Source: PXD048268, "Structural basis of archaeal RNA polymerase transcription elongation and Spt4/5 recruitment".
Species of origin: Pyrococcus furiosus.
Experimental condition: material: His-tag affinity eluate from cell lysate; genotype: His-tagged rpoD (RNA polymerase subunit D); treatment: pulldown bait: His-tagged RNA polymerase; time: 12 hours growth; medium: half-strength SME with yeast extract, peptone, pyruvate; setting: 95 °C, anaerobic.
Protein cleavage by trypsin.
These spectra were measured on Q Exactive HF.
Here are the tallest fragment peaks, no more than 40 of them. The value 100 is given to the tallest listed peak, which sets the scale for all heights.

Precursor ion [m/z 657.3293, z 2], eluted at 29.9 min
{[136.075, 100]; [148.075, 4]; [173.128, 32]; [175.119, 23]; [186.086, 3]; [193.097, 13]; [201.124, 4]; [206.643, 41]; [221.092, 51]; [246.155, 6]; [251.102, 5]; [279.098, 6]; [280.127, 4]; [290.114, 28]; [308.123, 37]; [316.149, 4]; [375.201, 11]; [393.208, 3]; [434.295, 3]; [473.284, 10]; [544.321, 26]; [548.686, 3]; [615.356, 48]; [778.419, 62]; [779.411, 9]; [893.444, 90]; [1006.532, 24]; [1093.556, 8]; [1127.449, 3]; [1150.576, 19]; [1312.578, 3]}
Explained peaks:
m/z 136.075: Y immonium
m/z 173.128: internal SI-CO
m/z 175.119: y1
m/z 186.086: internal AN
m/z 193.097: a2
m/z 201.124: internal SI
m/z 221.092: b2
m/z 246.155: y2
m/z 251.102: internal DY-CO
m/z 279.098: internal DY
m/z 280.127: a3
m/z 290.114: b3-H2O
m/z 308.123: b3
m/z 316.149: internal SID
m/z 473.284: y4
m/z 544.321: y5
m/z 615.356: y6
m/z 778.419: y7
m/z 893.444: y8
m/z 1006.532: y9
m/z 1093.556: y10
m/z 1150.576: y11
Best candidate: YGSIDYAANIAR
Confidence: high, 99%
Mass error: +2.2 ppm
Intensity explained: 88%
Cleavages seen: 10 of 11
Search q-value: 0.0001
Precursor neutral mass: 1312.644 Da
Stretches of unproven order: N9-I10